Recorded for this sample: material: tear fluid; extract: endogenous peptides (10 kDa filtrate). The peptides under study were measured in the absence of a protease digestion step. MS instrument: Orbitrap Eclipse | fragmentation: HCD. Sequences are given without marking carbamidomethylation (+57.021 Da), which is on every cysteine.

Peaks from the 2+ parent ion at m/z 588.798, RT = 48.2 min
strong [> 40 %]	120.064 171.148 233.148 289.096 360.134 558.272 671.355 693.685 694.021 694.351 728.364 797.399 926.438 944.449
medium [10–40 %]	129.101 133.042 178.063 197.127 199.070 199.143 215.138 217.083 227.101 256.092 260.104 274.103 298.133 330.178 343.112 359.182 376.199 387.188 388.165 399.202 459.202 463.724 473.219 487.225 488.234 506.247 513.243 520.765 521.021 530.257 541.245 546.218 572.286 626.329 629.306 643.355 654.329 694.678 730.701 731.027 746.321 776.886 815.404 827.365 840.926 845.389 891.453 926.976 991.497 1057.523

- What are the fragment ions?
  120.064 [y1], 233.148 [y2], 506.247 [y5], 199.143 [b2], 487.225 [b4], 558.272 [b5], 671.355 [b6], 728.364 [b7], 815.404 [b8], 944.449 [b9], 1057.523 [b10], 215.138 [y2-H2O], 488.234 [y5-H2O], 541.245 [b5-NH3], 654.329 [b6-NH3], 797.399 [b8-H2O], 926.438 [b9-H2O], 171.148 [a2], 643.355 [a6], 256.092 [internal GSE-H2O], 260.104 [internal VC], 274.103 [internal GSE], 289.096 [internal CQ], 360.134 [internal CQA], 387.188 [internal LGSE], 388.165 [internal VCQ], 459.202 [internal VCQA], 133.042 [immonium C(cam)]

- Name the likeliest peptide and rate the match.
  VVCQALGSEIT (0.99)

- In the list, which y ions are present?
  y1, y2 and y5.

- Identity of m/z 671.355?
  At m/z 671.355 the ion is b6, which denotes the first 6 residues (VVCQAL), charge 1+.

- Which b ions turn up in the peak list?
  b2, b4, b5, b6, b7, b8, b9 and b10.

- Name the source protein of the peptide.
  Secretoglobin family 1D member 1 (SCGB1D1, O95968), residues 22 to 32.